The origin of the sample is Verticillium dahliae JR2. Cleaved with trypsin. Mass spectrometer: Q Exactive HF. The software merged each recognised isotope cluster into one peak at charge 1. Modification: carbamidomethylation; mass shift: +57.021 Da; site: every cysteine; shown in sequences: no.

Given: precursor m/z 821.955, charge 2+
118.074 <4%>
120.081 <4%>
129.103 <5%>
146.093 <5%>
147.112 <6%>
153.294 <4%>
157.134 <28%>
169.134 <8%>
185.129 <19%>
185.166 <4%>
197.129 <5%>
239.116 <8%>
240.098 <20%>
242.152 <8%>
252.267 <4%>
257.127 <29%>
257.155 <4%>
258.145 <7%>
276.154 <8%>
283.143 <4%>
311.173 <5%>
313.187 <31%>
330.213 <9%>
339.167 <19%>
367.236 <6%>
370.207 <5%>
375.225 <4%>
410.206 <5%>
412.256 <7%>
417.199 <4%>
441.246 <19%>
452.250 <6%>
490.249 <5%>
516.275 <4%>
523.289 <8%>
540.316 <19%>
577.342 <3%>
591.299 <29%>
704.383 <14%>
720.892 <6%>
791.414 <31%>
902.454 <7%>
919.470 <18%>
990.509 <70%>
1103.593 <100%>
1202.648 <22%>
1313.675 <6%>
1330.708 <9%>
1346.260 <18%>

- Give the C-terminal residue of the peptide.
  That is lysine (K).

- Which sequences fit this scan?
  ALQQVLAQSITDVEK
Probability correct: 99%

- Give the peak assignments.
  147.112: y1+
276.154: y2+
375.225: y3+
490.249: y4+
591.299: y5+
704.383: y6+
791.414: y7+
919.470: y8+
990.509: y9+
1103.593: y10+
1202.648: y11+
1330.708: y12+
185.129: b2+
313.187: b3+
441.246: b4+
540.316: b5+
129.103: y1-H2O+
258.145: y2-H2O+
902.454: y8-NH3+
1313.675: y12-NH3+
720.892: y13-H2O++
523.289: b5-NH3+
157.134: a2+
242.152: int(LQ)
370.207: int(LQQ)
412.256: int(QVLA)
417.199: int(SITD)

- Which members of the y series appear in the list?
  y1, y2, y3, y4, y5, y6, y7, y8, y9, y10, y11 and y12.

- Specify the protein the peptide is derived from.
  ATP synthase subunit 4 (BJF96_g2123, A0A2J8DAR9), residues 222 to 236.

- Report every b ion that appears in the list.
  b2, b3, b4 and b5.

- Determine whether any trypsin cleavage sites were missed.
  It has none.